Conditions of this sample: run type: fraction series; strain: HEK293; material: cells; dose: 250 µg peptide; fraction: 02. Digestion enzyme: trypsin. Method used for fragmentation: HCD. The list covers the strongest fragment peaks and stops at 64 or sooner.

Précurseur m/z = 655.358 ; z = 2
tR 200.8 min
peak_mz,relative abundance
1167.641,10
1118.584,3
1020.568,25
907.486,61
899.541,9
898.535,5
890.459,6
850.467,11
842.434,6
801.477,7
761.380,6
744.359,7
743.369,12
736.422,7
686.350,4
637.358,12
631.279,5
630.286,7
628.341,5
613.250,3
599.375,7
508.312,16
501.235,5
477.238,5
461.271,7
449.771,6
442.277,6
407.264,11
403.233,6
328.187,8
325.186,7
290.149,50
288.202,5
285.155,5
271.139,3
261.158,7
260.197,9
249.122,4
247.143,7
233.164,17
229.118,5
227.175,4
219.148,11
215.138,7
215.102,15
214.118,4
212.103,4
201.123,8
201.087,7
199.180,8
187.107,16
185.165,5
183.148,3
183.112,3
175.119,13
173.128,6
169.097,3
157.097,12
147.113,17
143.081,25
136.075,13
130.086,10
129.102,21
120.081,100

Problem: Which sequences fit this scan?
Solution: [+43.0058]-VFLGNVETFIK [0.99]

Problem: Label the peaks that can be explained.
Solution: 120.081 imm(F) | 907.486 y8 | 290.149 b2 | 143.081 b1 | 1020.568 y9 | 129.102 y1-H2O | 233.164 internal-FL-CO | 147.113 y1 | 508.312 y4 | 637.358 y5 | 850.467 y7 | 407.264 y3 | 130.086 y1-NH3 | 1167.641 y10 | 260.197 y2 | 201.123 internal-VE-CO | 261.158 internal-FL | 736.422 y6 | 403.233 b3 | 890.459 y8-NH3 | 229.118 internal-VE | 285.155 internal-LGN | 249.122 internal-TF | 214.118 internal-NV | 271.139 internal-GNV

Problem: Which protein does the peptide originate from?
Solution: Elongator complex protein 1 (ELP1, O95163), residues 762 to 772.

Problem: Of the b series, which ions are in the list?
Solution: b1, b2 and b3.